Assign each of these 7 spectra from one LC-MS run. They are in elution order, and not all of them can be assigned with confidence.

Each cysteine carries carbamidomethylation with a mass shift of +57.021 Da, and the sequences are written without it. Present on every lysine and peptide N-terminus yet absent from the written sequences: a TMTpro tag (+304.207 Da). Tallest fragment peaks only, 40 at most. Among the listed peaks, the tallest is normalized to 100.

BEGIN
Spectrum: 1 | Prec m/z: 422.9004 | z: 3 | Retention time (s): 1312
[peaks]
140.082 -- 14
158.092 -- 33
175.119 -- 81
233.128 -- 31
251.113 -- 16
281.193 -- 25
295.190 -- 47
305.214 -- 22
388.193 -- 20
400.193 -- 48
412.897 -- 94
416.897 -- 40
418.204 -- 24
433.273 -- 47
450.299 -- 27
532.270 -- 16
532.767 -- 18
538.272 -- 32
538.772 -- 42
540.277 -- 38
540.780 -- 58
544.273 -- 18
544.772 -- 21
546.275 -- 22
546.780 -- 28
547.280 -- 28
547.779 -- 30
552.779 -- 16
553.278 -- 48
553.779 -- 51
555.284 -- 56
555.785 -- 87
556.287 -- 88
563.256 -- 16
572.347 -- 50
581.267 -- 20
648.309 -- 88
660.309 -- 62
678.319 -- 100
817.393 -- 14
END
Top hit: QRPYSS[Dehydrated]SR (confidence 30%); or QRPYS[Dehydrated]SSR (confidence 30%); or QRPYSSS[Dehydrated]R (confidence 30%)
Protein's organism: Homo sapiens
Measured neutral mass: 1265.679 Da
Ion assignments for the leading candidate:
- 158.092: y1-NH3
- 175.119: y1
- 295.190: b2²⁺
- 305.214: cleaved tag
- 400.193: y4-H2O
- 416.897: parent-H2O³⁺
- 418.204: y4
- 433.273: b1
- 538.272: b7-NH3²⁺
- 538.772: b7-NH3²⁺ isotope
- 563.256: y5-H2O
- 572.347: b2-NH3
- 581.267: y5
- 660.309: y6-H2O
- 678.319: y6
- 817.393: y7-NH3

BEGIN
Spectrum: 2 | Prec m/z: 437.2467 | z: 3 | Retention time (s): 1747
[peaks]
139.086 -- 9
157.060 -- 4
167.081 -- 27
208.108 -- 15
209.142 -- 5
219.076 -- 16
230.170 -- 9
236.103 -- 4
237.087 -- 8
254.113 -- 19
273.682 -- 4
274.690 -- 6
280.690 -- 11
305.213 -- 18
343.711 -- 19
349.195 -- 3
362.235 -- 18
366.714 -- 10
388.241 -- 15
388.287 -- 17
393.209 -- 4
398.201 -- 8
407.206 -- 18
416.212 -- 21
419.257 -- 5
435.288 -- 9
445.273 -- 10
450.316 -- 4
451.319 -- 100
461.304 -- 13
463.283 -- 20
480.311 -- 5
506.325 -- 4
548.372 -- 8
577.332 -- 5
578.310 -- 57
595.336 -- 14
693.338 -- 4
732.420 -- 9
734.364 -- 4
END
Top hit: GTDDS[Dehydrated]PK (confidence 90%)
Modifications: dehydration on S5
Intensity explained: 55%
Measured neutral mass: 1308.718 Da
Ion assignments:
- 139.086: internal S[Dehydrated]P-CO
- 167.081: internal S[Dehydrated]P
- 274.690: y2²⁺
- 305.213: cleaved tag
- 362.235: b1
- 366.714: y4²⁺
- 435.288: a2
- 445.273: b2-H2O
- 451.319: y1
- 463.283: b2
- 548.372: y2
- 578.310: b3
- 693.338: b4
- 732.420: y4

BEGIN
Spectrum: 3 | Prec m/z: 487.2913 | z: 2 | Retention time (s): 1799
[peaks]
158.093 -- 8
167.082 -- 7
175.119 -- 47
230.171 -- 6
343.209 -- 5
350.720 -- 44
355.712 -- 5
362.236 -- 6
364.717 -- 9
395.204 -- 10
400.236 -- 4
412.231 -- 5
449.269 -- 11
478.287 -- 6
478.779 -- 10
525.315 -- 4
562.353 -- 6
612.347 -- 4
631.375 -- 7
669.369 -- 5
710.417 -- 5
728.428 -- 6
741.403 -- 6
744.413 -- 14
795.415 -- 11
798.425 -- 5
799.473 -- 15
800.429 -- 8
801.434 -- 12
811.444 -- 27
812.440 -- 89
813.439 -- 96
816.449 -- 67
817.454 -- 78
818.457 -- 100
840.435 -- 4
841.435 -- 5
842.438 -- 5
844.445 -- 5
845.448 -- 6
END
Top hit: GSLS[Dehydrated]PAR (confidence 90%)
Modifications: dehydration on S4
Intensity explained: 18%
Measured neutral mass: 972.568 Da
Ion assignments:
- 158.093: y1-NH3
- 175.119: y1
- 343.209: y3
- 362.236: b1
- 395.204: y4-NH3
- 412.231: y4
- 449.269: b2
- 478.287: parent-H2O²⁺
- 478.779: parent-NH3²⁺
- 525.315: y5
- 562.353: b3
- 612.347: y6
- 631.375: b4
- 710.417: b5-H2O
- 728.428: b5

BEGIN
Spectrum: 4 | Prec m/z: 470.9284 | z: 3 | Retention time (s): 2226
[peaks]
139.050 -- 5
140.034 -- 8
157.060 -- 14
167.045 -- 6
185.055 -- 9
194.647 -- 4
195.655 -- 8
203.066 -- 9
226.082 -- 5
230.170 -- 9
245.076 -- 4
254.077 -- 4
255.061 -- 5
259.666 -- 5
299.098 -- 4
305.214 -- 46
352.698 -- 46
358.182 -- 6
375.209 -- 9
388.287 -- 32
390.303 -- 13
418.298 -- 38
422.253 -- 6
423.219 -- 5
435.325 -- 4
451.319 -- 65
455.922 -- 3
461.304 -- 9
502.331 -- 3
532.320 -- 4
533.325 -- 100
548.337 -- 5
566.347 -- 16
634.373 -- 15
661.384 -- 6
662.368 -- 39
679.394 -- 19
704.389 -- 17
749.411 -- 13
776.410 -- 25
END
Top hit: IDENS[Dehydrated]DK (confidence 90%)
Modifications: dehydration on S5
Intensity explained: 66%
Protein's organism: Homo sapiens
Measured neutral mass: 1409.763 Da
Ion assignments:
- 157.060: internal S[Dehydrated]D-CO
- 167.045: internal S[Dehydrated]D-H2O
- 185.055: internal S[Dehydrated]D
- 245.076: internal DE
- 299.098: internal NS[Dehydrated]D
- 305.214: cleaved tag
- 375.209: y4²⁺
- 390.303: a1
- 418.298: b1
- 451.319: y1
- 533.325: b2
- 548.337: y2-H2O
- 566.347: y2
- 634.373: a3
- 662.368: b3
- 749.411: y4
- 776.410: b4

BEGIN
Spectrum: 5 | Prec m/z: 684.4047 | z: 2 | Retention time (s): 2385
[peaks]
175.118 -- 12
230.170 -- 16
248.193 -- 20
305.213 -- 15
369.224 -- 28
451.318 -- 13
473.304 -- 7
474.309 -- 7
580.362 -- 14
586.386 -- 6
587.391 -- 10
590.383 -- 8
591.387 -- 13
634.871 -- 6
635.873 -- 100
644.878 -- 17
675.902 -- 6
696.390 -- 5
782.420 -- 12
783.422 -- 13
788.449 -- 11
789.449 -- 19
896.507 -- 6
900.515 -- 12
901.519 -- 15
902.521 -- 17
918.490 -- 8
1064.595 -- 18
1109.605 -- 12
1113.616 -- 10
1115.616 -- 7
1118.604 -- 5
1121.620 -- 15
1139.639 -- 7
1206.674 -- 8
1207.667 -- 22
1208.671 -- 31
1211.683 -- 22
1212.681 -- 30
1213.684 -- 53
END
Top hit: S[Dehydrated]VISDEK (confidence 40%); or none of these (confidence 60%)
Measured neutral mass: 1366.795 Da
Ion assignments:
- 305.213: cleaved tag
- 451.318: y1
- 473.304: b2
- 580.362: y2
- 586.386: b3
- 782.420: y4
- 788.449: b5

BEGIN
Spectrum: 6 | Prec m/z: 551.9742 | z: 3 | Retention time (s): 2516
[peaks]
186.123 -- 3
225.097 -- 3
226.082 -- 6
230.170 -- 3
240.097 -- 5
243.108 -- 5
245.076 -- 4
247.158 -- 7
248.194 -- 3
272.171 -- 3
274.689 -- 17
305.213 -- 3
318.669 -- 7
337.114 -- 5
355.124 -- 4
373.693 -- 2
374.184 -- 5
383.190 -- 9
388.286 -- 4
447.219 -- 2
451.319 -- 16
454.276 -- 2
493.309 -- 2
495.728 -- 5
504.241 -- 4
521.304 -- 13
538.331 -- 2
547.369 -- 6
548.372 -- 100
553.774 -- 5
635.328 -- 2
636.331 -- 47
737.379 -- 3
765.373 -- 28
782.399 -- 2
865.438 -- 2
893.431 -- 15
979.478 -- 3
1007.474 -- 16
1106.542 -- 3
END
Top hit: S[Dehydrated]FDEQNVPK (confidence 85%); or none of these (confidence 15%)
Modifications: dehydration on S1
Intensity explained: 74%
Protein's organism: Homo sapiens
Measured neutral mass: 1652.901 Da
Ion assignments:
- 243.108: internal QN
- 245.076: internal DE
- 274.689: y2²⁺
- 305.213: cleaved tag
- 451.319: y1
- 493.309: a2
- 521.304: b2
- 548.372: y2
- 636.331: b3
- 737.379: a4
- 765.373: b4
- 865.438: a5
- 893.431: b5
- 979.478: a6
- 1007.474: b6
- 1106.542: b7

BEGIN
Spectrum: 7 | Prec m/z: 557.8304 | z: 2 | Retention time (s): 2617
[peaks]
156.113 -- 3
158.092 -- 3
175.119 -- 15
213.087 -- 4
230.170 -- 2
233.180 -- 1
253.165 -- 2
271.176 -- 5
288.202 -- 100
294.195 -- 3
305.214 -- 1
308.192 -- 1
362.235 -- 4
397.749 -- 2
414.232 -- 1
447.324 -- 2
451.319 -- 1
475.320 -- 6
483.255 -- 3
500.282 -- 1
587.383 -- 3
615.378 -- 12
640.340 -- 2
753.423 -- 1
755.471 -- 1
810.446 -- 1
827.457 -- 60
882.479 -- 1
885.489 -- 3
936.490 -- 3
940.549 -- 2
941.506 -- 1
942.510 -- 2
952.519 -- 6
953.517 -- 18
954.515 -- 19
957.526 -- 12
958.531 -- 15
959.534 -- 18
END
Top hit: GLS[Dehydrated]APDLR (confidence 90%)
Modifications: dehydration on S3
Intensity explained: 66%
Protein's organism: Homo sapiens
Measured neutral mass: 1113.646 Da
Ion assignments:
- 158.092: y1-NH3
- 175.119: y1
- 213.087: internal PD
- 271.176: y2-NH3
- 288.202: y2
- 305.214: cleaved tag
- 362.235: b1
- 447.324: a2
- 475.320: b2
- 483.255: y4-NH3
- 500.282: y4
- 587.383: a4
- 615.378: b4
- 640.340: y6
- 753.423: y7
- 827.457: b6
- 940.549: b7

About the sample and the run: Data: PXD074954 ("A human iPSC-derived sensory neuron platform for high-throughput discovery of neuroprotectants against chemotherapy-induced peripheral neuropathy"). The sample was prepared from Homo sapiens. Experimental condition: run type: fraction series; extract: Fe-NTA phosphopeptide enrichment; fraction: 23. Peptides were produced with trypsin as the protease. Data were collected with HCD fragmentation on Orbitrap Ascend.